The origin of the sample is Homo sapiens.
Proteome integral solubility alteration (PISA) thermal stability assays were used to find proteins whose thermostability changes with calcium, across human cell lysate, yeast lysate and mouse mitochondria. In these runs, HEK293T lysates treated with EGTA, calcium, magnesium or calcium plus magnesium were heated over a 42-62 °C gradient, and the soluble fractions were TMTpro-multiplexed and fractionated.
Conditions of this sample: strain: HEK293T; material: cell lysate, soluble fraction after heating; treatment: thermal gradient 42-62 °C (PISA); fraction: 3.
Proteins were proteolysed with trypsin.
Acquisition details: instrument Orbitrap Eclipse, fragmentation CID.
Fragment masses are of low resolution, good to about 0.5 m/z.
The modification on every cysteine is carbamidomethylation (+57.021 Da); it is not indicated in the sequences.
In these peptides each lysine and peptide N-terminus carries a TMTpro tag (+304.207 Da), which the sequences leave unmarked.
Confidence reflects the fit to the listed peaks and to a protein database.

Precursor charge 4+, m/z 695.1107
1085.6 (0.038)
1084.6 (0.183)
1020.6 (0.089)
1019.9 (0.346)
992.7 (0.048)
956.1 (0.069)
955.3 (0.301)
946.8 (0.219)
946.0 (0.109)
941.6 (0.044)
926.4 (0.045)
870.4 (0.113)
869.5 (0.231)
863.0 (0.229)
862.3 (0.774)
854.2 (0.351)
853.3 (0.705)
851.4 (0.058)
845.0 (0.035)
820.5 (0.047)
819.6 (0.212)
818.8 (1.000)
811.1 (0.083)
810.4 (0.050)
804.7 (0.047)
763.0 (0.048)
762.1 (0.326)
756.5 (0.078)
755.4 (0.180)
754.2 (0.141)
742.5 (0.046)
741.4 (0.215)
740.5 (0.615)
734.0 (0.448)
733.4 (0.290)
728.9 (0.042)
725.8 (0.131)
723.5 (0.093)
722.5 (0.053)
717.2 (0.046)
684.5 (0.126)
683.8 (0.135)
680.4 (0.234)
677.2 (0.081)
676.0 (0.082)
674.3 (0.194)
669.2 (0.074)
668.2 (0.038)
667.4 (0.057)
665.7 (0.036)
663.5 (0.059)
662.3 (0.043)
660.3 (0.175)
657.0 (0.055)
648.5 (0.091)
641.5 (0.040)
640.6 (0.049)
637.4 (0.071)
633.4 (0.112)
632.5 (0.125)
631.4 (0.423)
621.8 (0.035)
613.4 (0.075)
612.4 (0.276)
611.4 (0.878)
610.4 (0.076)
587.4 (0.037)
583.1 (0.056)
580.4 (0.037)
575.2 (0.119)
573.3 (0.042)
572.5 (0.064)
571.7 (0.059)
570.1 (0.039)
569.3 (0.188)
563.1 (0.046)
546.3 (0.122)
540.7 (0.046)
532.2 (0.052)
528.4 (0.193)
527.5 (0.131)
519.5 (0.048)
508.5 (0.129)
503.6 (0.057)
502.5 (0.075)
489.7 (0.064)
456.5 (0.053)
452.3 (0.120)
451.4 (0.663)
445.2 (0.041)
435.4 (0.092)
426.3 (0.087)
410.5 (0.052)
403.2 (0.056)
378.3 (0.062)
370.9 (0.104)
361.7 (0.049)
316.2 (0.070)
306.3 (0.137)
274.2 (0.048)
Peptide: EAHLPPGAM[Oxidation]AAVGLSWEECK
How sure: confident
Modified residues: oxidation on M9
Error: -1.3 ppm
Bond coverage: 10 of 19
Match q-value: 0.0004
Taxon: Homo sapiens
Peak labels: 818.8 [b14++], 611.4 [y2], 862.3 [b15++], 451.4 [y1], 740.5 [y3], 1019.9 [b17++], 762.1 [b13++], 955.3 [b16++], 612.4 [y2 iso1], 869.5 [y4], 741.4 [y3 iso1], 528.4 [y5++], 755.4 [b4], 306.3 [y2++], 683.8 [b11++], 452.3 [y1 iso1], 870.4 [y4 iso1], 946.0 [b16-H2O++], 370.9 [y3++], 435.4 [y4++], 648.5 [b10++], 756.5 [b4 iso1], 722.5 [y3-H2O]